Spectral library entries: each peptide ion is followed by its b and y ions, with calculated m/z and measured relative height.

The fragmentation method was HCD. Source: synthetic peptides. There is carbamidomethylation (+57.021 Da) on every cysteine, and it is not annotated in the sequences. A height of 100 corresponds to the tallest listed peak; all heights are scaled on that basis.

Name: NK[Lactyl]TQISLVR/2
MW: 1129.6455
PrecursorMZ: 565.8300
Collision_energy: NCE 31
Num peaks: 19
175.119 25 y1
237.655 1 y4^2
274.187 7 y2
315.166 63 b2
329.182 3 b5^2
358.227 1 y6^2
387.271 7 y3
408.751 1 y7^2
416.214 7 b3
429.240 1 b7^2
474.303 33 y4
508.809 4 y8^2
544.273 2 b4
587.388 26 y5
657.357 2 b5
715.446 34 y6
816.494 100 y7
857.473 1 b7
1016.610 2 y8

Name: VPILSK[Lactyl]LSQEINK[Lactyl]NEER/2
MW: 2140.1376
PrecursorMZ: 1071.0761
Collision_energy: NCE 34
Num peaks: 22
175.119 17 y1
197.128 48 b2
304.162 15 y2
310.213 32 b3
423.297 20 b4
433.204 6 y3
510.329 7 b5
547.247 17 y4
710.445 15 b6
747.363 13 y5
823.529 8 b7
861.406 31 y6
974.490 27 y7
1103.533 26 y8
1167.662 4 b10
1231.591 25 y9
1318.623 100 y10
1431.707 56 y11
1631.823 23 y12
1718.856 45 y13
1831.940 19 y14
1945.024 6 y15

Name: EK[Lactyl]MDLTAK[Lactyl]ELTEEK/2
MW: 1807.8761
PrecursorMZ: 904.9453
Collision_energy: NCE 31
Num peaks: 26
147.113 20 y1
276.155 18 y2
330.166 100 b2
405.198 14 y3
461.206 23 b3
474.748 1 y7^2
506.246 44 y4
560.790 1 y9^2
576.233 13 b4
595.784 1 b9^2
619.330 36 y5
652.326 6 b10^2
689.317 6 b5
740.366 1 y12^2
748.372 39 y6
790.365 3 b6
861.402 7 b7
948.488 42 y7
1019.526 66 y8
1061.518 1 b8
1120.573 91 y9
1190.561 1 b9
1233.657 20 y10
1303.645 1 b10
1348.684 39 y11
1479.725 55 y12

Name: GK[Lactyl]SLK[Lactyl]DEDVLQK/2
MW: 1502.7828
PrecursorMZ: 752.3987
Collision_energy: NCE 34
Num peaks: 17
147.113 23 y1
258.145 100 b2
275.171 24 y2
345.177 59 b3
388.255 43 y3
458.261 9 b4
487.324 24 y4
523.772 7 y8^2
580.314 6 y9^2
602.351 17 y5
658.377 4 b5
731.393 22 y6
846.420 56 y7
1046.536 60 y8
1159.620 27 y9
1229.626 6 b10
1246.652 77 y10

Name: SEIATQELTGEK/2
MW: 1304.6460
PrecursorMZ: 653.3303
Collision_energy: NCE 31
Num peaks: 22
147.113 28 y1
217.082 100 b2
276.155 18 y2
330.166 30 b3
333.177 12 y3
401.203 5 b4
434.225 23 y4
453.232 2 y8^2
502.251 1 b5
545.293 3 y10^2
547.309 12 y5
630.309 2 b6
676.351 15 y6
759.352 3 b7
804.410 16 y7
872.436 1 b8
905.457 44 y8
976.495 60 y9
1030.505 1 b10
1089.579 14 y10
1159.548 1 b11
1218.621 1 y11

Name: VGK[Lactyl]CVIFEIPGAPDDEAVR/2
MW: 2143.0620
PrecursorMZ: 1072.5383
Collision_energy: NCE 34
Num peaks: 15
175.119 14 y1
345.224 7 y3
357.213 20 b3
474.267 20 y4
517.244 5 b4
589.294 16 y5
801.374 16 y7
872.411 3 y8
929.432 9 y9
1026.485 100 y10
1139.569 16 y11
1268.612 10 y12
1415.680 23 y13
1528.764 14 y14
1627.833 4 y15

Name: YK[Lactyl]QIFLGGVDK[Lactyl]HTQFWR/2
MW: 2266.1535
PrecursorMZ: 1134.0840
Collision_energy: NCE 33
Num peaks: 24
175.119 16 y1
361.198 9 y2
364.187 100 b2
492.245 75 b3
508.267 12 y3
595.291 3 y8^2
605.329 16 b4
636.325 10 y4
737.373 16 y5
752.398 4 b5
758.389 3 y12^2
831.923 5 y13^2
874.432 18 y6
880.454 2 b14^2
888.465 3 y14^2
1074.548 54 y7
1189.575 23 y8
1288.643 5 y9
1345.665 23 y10
1402.686 98 y11
1515.770 46 y12
1662.839 42 y13
1775.923 15 y14
1903.981 7 y15

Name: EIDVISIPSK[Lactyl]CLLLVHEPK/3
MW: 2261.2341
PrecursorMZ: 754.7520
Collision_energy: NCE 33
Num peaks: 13
147.113 22 y1
187.108 57 y3^2
243.134 39 b2
244.166 100 y2
358.161 88 b3
373.208 18 y3
457.229 37 b4
510.267 52 y4
570.313 6 b5
609.336 50 y5
722.420 46 y6
835.504 35 y7
948.588 31 y8

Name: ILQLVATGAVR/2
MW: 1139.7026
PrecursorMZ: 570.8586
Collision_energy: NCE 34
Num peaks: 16
175.119 20 y1
227.175 32 b2
274.187 2 y2
287.669 1 y6^2
345.224 2 y3
355.234 54 b3
402.246 20 y4
457.775 1 y9^2
468.318 8 b4
503.294 33 y5
567.386 2 b5
574.331 100 y6
673.399 100 y7
786.483 96 y8
914.542 72 y9
1027.626 8 y10

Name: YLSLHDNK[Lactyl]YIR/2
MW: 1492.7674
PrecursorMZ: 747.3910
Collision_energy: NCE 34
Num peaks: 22
175.119 44 y1
277.155 38 b2
288.203 6 y2
364.187 29 b3
451.266 14 y3
509.259 93 y7^2
522.261 2 b8^2
565.801 16 y8^2
609.317 40 y9^2
614.330 5 b5
651.382 8 y4
665.859 16 y10^2
729.357 5 b6
765.425 51 y5
843.400 8 b7
880.452 96 y6
1017.511 100 y7
1043.516 6 b8
1130.595 22 y8
1206.579 7 b9
1217.627 74 y9
1330.711 2 y10

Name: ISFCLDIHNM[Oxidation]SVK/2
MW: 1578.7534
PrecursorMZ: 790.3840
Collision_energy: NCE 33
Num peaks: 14
147.113 61 y1
201.123 62 b2
246.181 21 y2
333.213 24 y3
348.192 18 b3
366.179 19 y6^2
480.249 17 y4
493.742 15 b8^2
594.292 70 y5
667.797 9 b11^2
731.350 100 y6
844.435 61 y7
959.461 100 y8
1072.546 79 y9

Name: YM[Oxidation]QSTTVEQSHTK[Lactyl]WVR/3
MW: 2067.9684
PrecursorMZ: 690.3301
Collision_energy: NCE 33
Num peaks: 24
175.119 63 y1
274.187 14 y2
311.106 73 b2
439.165 10 b3
449.748 18 y6^2
460.267 32 y3
493.264 12 y7^2
557.294 42 y8^2
621.815 36 y9^2
660.383 29 y4
671.349 28 y10^2
721.873 30 y11^2
761.430 69 y5
772.397 43 y12^2
815.913 70 y13^2
879.942 28 y14^2
898.489 54 y6
953.460 8 y15^2
985.521 87 y7
1113.580 67 y8
1242.623 100 y9
1341.691 20 y10
1442.739 18 y11
1543.786 13 y12